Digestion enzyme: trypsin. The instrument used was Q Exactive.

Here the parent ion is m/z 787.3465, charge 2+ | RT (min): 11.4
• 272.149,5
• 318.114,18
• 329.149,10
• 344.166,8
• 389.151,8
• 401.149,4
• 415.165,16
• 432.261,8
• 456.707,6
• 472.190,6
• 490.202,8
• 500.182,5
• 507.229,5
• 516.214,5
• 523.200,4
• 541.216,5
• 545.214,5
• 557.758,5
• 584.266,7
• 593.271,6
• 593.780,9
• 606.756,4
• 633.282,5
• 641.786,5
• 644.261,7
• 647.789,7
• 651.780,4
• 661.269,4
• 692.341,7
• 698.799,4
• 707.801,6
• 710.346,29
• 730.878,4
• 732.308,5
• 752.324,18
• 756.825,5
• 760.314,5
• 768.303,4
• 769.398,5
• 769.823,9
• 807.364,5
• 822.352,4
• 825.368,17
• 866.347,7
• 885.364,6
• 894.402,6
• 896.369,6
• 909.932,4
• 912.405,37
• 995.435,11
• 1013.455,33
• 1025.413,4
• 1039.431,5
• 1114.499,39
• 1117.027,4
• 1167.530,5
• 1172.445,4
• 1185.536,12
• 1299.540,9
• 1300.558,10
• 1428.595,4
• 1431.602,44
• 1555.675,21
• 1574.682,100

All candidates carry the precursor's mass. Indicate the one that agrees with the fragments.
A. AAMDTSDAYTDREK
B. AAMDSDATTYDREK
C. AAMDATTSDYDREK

Option C. Count the b and y ions that match: 7 for A, 7 for B and 14 for C.

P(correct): 99%
Fragment matches: y3 (432.261) | y5 (710.346) | y6 (825.368) | y7 (912.405) | y7²⁺ (456.707) | y8 (1013.455) | y8²⁺ (507.229) | y9 (1114.499) | y9²⁺ (557.758) | y10 (1185.536) | y10²⁺ (593.271) | y11 (1300.558) | y12 (1431.602) | b4 (389.151) | y5-H2O (692.341) | y6-H2O (807.364) | y7-H2O (894.402) | y8-H2O (995.435) | y10-H2O (1167.530) | y10-H2O²⁺ (584.266) | y11-H2O²⁺ (641.786) | y12-NH3²⁺ (707.801) | b7-H2O (644.261) | internal AMD (318.114)